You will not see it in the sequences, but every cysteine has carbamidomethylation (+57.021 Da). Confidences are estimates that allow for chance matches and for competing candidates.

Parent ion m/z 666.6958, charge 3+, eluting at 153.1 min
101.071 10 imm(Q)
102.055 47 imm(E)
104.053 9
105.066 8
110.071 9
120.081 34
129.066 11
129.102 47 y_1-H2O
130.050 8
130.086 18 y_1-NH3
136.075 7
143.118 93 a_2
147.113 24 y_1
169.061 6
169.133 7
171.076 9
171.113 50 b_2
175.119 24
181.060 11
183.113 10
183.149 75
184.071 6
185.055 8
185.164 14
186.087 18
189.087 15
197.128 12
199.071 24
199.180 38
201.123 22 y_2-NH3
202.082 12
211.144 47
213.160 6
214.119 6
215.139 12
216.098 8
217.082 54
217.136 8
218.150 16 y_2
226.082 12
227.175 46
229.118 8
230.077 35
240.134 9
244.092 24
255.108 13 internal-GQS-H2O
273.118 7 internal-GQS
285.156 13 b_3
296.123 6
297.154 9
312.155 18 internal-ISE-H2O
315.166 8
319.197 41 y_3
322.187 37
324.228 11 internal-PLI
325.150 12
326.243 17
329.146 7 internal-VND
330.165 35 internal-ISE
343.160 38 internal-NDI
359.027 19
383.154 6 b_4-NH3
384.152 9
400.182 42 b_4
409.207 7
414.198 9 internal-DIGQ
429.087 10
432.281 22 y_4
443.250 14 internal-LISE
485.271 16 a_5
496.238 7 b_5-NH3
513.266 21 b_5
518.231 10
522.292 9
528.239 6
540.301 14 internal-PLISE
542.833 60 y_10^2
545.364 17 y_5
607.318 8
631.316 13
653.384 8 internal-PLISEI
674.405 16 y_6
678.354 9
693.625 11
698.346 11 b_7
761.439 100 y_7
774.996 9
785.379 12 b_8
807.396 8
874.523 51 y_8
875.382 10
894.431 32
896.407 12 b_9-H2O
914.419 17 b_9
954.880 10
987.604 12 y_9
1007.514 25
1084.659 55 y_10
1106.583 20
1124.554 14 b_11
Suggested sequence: AVNDIGQSEPLISEIITAK 99%
Chemical formula: C87H148N22O31
Theoretical neutral mass: 1997.0681 Da
Precursor error: -1.3 ppm
Matched intensity: 52%
From protein: non-specific serine/threonine protein kinase (bma-unc-22, A0A0K0JSP5)
Protein positions: 1267-1285
Species: Brugia malayi
Order taken from the database: A1-V2, G6-Q7
Probably mixed in: LLVISEAGLDFR [z=2] - y_1 175.119, b_2 227.175, y_2 322.187, b_3 326.243, y_5 607.318, y_6 678.354, y_7 807.396, y_8 894.431, y_9 1007.514, y_10 1106.583

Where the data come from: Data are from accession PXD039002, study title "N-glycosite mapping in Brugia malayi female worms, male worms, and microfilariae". Taxonomy: Brugia malayi. Peptides were generated by digestion with trypsin. Tandem mass spectra were obtained on Q Exactive.